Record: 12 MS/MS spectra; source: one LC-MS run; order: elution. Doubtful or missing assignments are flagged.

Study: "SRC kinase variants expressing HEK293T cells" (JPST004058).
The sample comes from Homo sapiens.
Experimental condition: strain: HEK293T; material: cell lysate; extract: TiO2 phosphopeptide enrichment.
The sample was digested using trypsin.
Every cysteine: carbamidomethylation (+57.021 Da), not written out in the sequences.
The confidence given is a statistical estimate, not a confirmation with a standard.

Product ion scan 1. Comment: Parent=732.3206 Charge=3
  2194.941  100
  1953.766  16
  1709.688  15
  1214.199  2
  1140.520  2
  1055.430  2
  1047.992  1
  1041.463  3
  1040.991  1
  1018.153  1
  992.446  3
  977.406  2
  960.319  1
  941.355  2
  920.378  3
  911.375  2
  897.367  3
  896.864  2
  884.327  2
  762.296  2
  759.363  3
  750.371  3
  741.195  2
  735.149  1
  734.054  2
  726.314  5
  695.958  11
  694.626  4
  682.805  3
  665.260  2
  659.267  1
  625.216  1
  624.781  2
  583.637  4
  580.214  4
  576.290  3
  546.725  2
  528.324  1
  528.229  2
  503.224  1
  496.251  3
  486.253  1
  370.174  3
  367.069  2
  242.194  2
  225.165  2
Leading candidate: IKDEPDNAQEY(ph)SHGQQQK
Reliability: 0.55
Fragment matches: y8 (1055.430) | y8^2+ (528.229) | y14 (1709.688) | y16 (1953.766) | y17^3+ (694.626) | b4 (486.253) | b10 (1140.520) | b15^2+ (896.864) | precursor-H2O^3+ (726.314) | precursor (2194.941) | b15^2+ iso1 (897.367)

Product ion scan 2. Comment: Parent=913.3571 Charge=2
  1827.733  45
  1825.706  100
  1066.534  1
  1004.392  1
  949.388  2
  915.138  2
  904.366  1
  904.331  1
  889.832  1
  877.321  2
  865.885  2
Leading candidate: STWEEEDSGY(ph)GSSRR
Reliability: 0.25
Close rivals: STWEEEDSGYGSS(ph)RR (confidence 0.15); STWEEEDSGYGS(ph)SRR (confidence 0.15); STWEEEDS(ph)GYGSSRR (confidence 0.10)
The fragments leave the site open.
Fragment matches (top candidate): y8 (949.388) | b7 (877.321) | precursor-H2O^2+ (904.366) | precursor (1825.706)

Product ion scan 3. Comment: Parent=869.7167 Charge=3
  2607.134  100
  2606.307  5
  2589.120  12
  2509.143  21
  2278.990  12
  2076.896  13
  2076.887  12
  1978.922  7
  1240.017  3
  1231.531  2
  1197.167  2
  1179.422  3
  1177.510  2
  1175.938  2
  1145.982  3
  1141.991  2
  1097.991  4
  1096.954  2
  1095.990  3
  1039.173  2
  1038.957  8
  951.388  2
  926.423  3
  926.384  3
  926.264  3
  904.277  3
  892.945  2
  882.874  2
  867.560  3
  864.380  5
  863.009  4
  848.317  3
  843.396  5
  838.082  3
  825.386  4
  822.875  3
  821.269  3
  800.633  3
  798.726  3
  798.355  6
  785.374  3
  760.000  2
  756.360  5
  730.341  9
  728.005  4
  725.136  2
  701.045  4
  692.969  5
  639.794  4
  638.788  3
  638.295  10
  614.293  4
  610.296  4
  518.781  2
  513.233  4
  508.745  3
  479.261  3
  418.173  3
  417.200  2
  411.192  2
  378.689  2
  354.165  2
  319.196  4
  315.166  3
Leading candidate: DTLSNPQSPQPS(ph)PY(ph)NSPKPQHK
Reliability: 0.35
Close rivals: DTLSNPQSPQPS(ph)PYNS(ph)PKPQHK (confidence 0.30); DTLSNPQSPQPSPY(ph)NS(ph)PKPQHK (confidence 0.10); DTLSNPQS(ph)PQPSPY(ph)NSPKPQHK (confidence 0.05)
The fragments leave the site open.
Fragment matches (top candidate): y5^2+ (319.196) | y10^2+ (638.295) | y14^2+ (882.874) | y15^2+ (926.384) | y17 (2076.896) | y17^2+ (1038.957) | y18^2+ (1095.990) | y19^3+ (760.000) | b4 (417.200) | b7 (756.360) | b8 (843.396) | y13-H3PO4^2+ (785.374) | y17-H3PO4 (1978.922) | b5-H2O (513.233) | b6-H2O (610.296) | b8-H2O (825.386) | precursor (2607.134)

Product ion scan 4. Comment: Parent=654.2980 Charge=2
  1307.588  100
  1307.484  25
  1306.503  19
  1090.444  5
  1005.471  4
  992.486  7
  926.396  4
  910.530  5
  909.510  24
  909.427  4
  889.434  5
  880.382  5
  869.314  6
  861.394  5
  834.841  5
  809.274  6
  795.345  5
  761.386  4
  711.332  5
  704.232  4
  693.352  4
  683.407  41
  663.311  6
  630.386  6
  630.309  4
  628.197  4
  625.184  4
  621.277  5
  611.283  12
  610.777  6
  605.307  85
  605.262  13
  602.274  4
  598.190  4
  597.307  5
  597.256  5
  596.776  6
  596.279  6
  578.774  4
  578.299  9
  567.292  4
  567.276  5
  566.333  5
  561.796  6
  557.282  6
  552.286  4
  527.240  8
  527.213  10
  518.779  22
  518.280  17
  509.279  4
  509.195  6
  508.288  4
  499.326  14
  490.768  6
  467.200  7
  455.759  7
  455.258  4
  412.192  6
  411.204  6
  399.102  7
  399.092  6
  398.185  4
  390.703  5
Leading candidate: SSGS(ph)PEPSPAIAK
Reliability: 0.98
Fragment matches: y5 (499.326) | y7 (683.407) | y9 (909.510) | y9^2+ (455.258) | y11^2+ (567.276) | y12^2+ (610.777) | b4 (399.092) | b6 (625.184) | b8 (809.274) | b11 (1090.444) | y11-H3PO4^2+ (518.280) | y12-H3PO4^2+ (561.796) | y12-NH3^2+ (602.274) | b6-H3PO4 (527.213) | b7-H2O (704.232) | b11-H3PO4 (992.486) | precursor-H3PO4^2+ (605.307) | precursor (1307.588) | y11-H3PO4^2+ iso1 (518.779)

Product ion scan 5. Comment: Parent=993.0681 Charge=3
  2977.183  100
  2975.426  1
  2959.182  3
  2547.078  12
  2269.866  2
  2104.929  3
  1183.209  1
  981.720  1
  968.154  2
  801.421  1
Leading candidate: no confident match

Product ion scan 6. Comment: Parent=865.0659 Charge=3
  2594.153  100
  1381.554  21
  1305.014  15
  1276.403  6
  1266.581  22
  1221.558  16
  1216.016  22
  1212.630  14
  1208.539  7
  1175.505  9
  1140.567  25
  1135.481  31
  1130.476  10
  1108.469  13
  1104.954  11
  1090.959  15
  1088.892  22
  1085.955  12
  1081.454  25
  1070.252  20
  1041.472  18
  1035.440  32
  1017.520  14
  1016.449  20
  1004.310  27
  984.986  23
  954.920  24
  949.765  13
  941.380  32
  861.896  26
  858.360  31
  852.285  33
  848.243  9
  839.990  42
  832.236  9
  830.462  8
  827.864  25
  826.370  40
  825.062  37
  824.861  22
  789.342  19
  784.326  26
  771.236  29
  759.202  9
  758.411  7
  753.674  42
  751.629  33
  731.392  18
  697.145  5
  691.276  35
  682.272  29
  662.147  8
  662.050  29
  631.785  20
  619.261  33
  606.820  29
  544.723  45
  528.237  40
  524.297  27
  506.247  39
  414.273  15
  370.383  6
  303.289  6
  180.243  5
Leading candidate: RACAS(ph)PSAQVEGSPVAGSDGSQPAVK
Reliability: 0.85
Fragment matches: y4 (414.273) | y13 (1212.630) | y13^2+ (606.820) | b10 (1108.469) | b11^2+ (619.261) | b13 (1381.554) | b13^2+ (691.276) | b15^2+ (789.342) | b16^2+ (824.861) | b5-H3PO4 (528.237) | b13-H2O^2+ (682.272) | b22-H3PO4^2+ (1041.472) | b22-H2O^2+ (1081.454) | b23-NH3^2+ (1130.476)

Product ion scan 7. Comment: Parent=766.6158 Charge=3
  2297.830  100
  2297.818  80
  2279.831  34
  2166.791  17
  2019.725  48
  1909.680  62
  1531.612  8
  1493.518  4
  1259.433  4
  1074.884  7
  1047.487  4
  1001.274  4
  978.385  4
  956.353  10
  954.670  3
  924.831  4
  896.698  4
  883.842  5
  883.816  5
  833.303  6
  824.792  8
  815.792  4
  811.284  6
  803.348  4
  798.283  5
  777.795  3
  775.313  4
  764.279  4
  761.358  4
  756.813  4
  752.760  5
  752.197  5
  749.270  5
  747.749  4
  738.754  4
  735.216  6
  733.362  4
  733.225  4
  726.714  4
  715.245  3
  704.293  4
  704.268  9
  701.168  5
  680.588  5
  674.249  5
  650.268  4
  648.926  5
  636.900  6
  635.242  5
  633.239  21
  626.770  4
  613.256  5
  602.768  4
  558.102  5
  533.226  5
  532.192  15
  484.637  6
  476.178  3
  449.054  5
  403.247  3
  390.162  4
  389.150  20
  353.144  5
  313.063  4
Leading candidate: MEQPFYHDDSY(ph)TATGY(ph)GR
Reliability: 0.45
Close rivals: MEQPFY(ph)HDDSYTATGY(ph)GR (confidence 0.40)
The fragments leave the site open.
Fragment matches (top candidate): y4 (532.192) | y5 (633.239) | y6 (704.268) | y15 (1909.680) | y17 (2166.791) | b3 (389.150) | b11 (1493.518) | b13^2+ (833.303) | b14^2+ (883.816) | y16-H2O (2019.725) | y17-H2O^2+ (1074.884) | b11-NH3^2+ (738.754) | b13-NH3^2+ (824.792) | precursor (2297.830)

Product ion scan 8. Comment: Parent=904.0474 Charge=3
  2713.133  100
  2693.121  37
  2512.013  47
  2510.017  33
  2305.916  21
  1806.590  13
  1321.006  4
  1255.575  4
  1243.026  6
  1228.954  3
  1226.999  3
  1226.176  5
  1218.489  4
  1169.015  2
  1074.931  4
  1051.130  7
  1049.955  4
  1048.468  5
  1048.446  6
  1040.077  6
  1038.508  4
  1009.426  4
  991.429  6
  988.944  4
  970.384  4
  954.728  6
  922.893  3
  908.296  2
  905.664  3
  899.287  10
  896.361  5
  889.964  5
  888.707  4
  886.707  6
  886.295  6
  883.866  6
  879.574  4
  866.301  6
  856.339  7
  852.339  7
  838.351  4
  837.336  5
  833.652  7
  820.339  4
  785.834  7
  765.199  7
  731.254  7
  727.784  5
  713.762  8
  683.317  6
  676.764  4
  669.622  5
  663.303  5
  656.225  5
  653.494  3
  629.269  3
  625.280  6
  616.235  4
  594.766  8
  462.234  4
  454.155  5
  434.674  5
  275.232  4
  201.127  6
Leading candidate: TVGFGTNNSEHITY(ph)LEHNPY(ph)EK
Reliability: 0.90
Fragment matches: y4 (616.235) | y9^2+ (676.764) | y12^2+ (852.339) | y18 (2305.916) | y19^2+ (1226.999) | y20 (2510.017) | y20^3+ (837.336) | b2 (201.127) | b5 (462.234) | y19-NH3^2+ (1218.489)

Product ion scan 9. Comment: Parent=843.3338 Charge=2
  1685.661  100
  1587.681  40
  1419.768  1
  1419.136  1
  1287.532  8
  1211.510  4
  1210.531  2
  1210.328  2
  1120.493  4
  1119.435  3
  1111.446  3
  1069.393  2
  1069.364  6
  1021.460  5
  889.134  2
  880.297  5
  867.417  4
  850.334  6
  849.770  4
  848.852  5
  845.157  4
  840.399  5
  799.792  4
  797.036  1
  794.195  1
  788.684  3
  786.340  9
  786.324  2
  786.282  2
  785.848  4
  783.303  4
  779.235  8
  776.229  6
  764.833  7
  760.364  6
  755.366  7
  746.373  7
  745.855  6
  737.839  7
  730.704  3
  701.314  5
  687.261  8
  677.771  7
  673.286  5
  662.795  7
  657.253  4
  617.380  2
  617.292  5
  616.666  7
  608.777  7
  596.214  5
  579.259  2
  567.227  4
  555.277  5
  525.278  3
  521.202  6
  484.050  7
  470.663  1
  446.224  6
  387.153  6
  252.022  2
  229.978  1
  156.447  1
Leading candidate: DKEPFTFSS(ph)PAS(ph)GR
Reliability: 0.60
Close rivals: DKEPFTFS(ph)SPAS(ph)GR (confidence 0.15); DKEPFT(ph)FSSPAS(ph)GR (confidence 0.10)
The fragments leave the site open.
Fragment matches (top candidate): y5 (567.227) | y9 (1069.364) | y11^2+ (657.253) | b5 (617.292) | b9 (1119.435) | b11 (1287.532) | b6-NH3 (701.314) | b9-H3PO4 (1021.460) | precursor (1685.661)

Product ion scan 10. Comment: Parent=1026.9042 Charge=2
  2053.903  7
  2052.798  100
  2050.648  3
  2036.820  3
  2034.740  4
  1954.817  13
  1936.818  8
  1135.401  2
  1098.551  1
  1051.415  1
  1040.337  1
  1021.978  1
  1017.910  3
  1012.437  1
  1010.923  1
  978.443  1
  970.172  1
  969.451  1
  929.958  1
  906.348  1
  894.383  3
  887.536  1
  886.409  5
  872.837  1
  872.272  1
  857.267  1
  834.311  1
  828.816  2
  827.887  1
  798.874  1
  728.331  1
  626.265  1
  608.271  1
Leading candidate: S(ph)SSMSS(ph)IDLVSASDDVHR
Reliability: 0.10
Close rivals: S(ph)SSMS(ph)SIDLVSASDDVHR (confidence 0.10); S(ph)SS(ph)MSSIDLVSASDDVHR (confidence 0.10); S(ph)S(ph)SMSSIDLVSASDDVHR (confidence 0.05)
The fragments leave the site open.
Fragment matches (top candidate): y6 (728.331) | y8 (886.409) | y10 (1098.551) | b8-H3PO4 (857.267) | precursor-H2O^2+ (1017.910) | precursor (2052.798)

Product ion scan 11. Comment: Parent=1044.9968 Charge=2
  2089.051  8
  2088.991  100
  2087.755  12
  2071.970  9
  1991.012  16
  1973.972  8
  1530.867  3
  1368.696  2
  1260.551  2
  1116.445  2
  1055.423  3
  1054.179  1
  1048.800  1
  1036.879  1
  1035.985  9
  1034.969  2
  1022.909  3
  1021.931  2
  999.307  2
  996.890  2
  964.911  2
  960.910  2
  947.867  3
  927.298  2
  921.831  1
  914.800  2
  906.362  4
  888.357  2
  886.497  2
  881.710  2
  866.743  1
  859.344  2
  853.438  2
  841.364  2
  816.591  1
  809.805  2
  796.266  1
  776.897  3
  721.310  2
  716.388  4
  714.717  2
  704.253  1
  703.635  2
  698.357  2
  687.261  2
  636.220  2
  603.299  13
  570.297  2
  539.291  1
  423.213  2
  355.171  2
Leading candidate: QQLS(ph)PSPGQEAGILPETEK
Reliability: 0.85
Fragment matches: y5 (603.299) | y6 (716.388) | y8 (886.497) | y13 (1368.696) | y15^2+ (776.897) | b6-NH3 (704.253) | precursor-H2O^2+ (1035.985) | precursor (2088.991)

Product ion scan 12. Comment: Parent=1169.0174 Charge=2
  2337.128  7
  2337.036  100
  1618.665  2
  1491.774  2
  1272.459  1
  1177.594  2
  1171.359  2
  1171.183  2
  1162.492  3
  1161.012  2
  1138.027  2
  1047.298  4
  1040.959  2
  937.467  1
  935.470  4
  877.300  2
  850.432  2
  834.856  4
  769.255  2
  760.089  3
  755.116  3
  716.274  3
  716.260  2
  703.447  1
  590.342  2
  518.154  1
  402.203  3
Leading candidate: ASTVNY(ph)CGLNEISEETTIQK
Reliability: 0.80
Fragment matches: y5 (590.342) | y8 (935.470) | y10 (1177.594) | b6 (716.260) | b14 (1618.665) | b11-NH3 (1272.459) | precursor (2337.036)